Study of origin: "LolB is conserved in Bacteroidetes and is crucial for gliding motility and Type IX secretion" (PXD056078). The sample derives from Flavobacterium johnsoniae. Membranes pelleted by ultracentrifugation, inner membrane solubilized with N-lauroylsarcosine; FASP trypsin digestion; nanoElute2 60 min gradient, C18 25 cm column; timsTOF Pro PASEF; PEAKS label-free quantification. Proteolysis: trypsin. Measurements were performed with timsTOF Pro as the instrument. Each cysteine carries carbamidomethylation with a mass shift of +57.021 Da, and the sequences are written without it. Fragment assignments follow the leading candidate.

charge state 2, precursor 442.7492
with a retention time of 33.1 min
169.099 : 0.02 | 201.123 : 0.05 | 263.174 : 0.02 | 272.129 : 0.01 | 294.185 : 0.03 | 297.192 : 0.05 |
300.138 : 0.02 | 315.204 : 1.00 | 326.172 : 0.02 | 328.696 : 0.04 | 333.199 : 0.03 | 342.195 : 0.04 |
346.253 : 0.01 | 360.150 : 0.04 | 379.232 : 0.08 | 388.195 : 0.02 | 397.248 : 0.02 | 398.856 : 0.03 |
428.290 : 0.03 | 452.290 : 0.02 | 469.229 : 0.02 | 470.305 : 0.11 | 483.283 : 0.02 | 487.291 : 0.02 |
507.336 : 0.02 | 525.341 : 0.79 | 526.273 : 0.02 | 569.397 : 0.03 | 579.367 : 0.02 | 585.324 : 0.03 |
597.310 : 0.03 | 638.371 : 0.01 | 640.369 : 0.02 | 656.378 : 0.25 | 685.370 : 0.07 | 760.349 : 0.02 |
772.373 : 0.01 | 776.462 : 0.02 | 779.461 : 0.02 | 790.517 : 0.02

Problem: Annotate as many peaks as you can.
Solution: int(PA) 169.099, a2 201.123, y5(2+) 263.174, y3-H2O 297.192, y3 315.204, y6(2+) 328.696, y4 428.290, y5 525.341, y6 656.378

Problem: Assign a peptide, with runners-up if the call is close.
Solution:
1) DLMPIPAK: 0.99

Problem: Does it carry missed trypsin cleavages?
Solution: Zero.